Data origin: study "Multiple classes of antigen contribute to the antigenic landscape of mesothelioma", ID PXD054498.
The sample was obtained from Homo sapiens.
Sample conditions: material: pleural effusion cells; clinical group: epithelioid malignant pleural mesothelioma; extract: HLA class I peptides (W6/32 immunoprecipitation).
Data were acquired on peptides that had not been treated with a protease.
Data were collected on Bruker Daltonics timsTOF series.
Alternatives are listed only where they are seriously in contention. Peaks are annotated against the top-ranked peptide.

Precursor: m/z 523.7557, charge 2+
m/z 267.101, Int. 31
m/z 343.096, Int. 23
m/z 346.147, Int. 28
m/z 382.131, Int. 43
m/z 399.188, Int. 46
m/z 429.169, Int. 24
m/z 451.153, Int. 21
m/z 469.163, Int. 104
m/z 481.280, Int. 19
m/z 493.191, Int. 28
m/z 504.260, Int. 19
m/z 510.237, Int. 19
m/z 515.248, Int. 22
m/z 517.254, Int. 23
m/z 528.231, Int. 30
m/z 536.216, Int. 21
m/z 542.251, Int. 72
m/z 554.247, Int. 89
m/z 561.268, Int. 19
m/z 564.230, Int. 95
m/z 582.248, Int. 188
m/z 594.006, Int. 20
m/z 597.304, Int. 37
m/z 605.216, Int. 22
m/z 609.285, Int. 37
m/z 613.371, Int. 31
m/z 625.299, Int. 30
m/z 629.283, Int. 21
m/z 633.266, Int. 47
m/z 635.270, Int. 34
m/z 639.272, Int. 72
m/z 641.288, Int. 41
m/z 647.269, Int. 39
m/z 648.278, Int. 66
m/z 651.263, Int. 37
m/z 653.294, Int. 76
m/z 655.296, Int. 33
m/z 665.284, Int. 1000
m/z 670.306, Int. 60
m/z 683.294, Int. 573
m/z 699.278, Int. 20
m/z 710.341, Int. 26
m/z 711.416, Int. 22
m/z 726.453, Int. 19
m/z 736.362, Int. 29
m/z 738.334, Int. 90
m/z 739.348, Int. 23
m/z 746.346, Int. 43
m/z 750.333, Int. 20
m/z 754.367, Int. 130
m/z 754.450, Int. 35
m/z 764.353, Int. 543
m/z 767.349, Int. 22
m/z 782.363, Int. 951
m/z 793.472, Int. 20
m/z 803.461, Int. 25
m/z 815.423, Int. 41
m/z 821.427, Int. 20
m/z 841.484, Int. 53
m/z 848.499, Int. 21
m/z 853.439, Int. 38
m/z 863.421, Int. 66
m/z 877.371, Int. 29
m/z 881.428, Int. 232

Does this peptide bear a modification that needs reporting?
None.

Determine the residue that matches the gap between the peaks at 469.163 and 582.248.
It works out to 113.085, which fits leucine or isoleucine (L/I) (residue mass 113.084).

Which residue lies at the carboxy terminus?
That is phenylalanine (F).

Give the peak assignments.
- 267.101: b2
- 382.131: b3
- 469.163: b4
- 582.248: b5
- 683.294: b6
- 782.363: b7
- 881.428: b8
- 451.153: b4-H2O
- 564.230: b5-H2O
- 665.284: b6-H2O
- 764.353: b7-H2O
- 863.421: b8-H2O
- 554.247: a5
- 655.296: a6
- 754.367: a7
- 853.439: a8
- 515.248: parent-NH3^2

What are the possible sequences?
HEDSLTVVF (prob. 99%)

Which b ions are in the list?
b2, b3, b4, b5, b6, b7 and b8.

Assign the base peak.
Ion: b6-H2O. m/z: 665.284. Corresponds to the first 6 residues (HEDSLT), charge 1+ after loss of water.

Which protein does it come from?
RNA-binding protein FXR1 (FXR1, P51114), residues 24 to 32.

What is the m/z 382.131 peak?
The annotation at m/z 382.131 is b3, which stands for the first 3 residues (HED), charge 1+.